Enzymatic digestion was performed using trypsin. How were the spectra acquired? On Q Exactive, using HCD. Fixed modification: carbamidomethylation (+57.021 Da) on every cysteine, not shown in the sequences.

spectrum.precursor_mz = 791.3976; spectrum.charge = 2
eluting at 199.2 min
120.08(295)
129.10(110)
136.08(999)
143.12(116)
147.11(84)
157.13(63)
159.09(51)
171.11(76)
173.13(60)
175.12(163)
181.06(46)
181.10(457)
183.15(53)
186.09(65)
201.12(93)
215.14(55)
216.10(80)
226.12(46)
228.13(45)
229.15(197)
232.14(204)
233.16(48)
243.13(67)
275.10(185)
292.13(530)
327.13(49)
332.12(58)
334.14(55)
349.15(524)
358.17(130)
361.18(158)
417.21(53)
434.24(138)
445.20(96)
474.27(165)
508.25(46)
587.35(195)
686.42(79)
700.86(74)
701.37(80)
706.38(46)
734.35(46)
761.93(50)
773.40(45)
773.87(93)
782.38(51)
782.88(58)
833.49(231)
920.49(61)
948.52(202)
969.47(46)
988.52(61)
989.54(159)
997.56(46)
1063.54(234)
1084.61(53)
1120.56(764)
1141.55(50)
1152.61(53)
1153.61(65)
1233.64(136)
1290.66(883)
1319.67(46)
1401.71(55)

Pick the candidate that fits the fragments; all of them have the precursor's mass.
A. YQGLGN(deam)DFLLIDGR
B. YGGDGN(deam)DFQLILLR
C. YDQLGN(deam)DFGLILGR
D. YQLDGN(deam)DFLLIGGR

Best fit: A

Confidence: confident
Explained peaks: 120.08 = imm. F, 136.08 = imm. Y, 143.12 = internal GL-CO, 171.11 = internal GL, 175.12 = y1+, 186.09 = internal QG, 228.13 = internal GLG, 232.14 = y2+, 275.10 = b2-NH3+, 292.13 = b2+, 332.12 = b3-NH3+, 349.15 = b3+, 445.20 = b4-NH3+, 686.42 = y6+, 700.86 = y13-H2O++, 701.37 = y13-H2O++ isotope, 782.88 = parent-NH3++, 833.49 = y7+, 948.52 = y8+, 1063.54 = y9+, 1120.56 = y10+, 1233.64 = y11+, 1290.66 = y12+